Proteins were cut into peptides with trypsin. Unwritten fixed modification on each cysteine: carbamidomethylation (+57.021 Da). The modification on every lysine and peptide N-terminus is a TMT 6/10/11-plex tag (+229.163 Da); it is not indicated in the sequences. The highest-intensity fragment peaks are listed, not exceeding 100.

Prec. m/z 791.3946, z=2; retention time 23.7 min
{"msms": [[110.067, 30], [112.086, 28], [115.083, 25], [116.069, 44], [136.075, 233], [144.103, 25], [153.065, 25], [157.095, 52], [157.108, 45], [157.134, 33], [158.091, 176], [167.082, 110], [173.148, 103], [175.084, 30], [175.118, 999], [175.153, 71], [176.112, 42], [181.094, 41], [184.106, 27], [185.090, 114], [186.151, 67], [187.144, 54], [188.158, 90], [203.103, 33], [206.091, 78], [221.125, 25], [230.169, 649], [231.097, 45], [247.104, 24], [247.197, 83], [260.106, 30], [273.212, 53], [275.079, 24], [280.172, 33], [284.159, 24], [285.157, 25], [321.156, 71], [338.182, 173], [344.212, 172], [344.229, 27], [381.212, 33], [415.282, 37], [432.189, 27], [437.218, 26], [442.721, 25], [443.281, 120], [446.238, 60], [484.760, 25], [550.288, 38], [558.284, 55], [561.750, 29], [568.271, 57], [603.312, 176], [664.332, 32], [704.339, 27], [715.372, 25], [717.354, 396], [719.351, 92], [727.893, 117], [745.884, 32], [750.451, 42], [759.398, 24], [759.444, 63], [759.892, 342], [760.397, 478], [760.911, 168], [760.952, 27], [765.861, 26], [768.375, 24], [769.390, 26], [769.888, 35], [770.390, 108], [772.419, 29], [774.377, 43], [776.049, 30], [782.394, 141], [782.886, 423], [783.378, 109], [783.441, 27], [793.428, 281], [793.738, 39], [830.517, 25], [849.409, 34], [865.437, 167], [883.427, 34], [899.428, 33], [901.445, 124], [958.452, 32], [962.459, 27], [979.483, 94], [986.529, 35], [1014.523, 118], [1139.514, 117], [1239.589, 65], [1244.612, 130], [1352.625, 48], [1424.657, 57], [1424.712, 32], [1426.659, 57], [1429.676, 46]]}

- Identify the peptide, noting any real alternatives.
    NVCNPSLTEYR 99%

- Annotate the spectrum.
  R-NH3 immonium at 112.086, Y immonium at 136.075, internal PS-CO at 157.095, y1-H2O at 157.108, y1-NH3 at 158.091, internal PS-H2O at 167.082, y1 at 175.118, internal PS at 185.090, internal TE-CO at 203.103, intact tag at 230.169, internal TE at 231.097, internal VC at 260.106, internal CN at 275.079, y2-NH3 at 321.156, y2 at 338.182, b1 at 344.212, a2 at 415.282, b2 at 443.281, y9-NH3²⁺ at 561.750, y4 at 568.271, b3 at 603.312, y5-NH3 at 664.332, b4 at 717.354, p-H2O²⁺ at 782.394, p-NH3²⁺ at 782.886, y7 at 865.437, b6-H2O at 883.427, b6 at 901.445, y8-NH3 at 962.459, y8 at 979.483, a7 at 986.529, b7 at 1014.523, y9 at 1139.514, b9 at 1244.612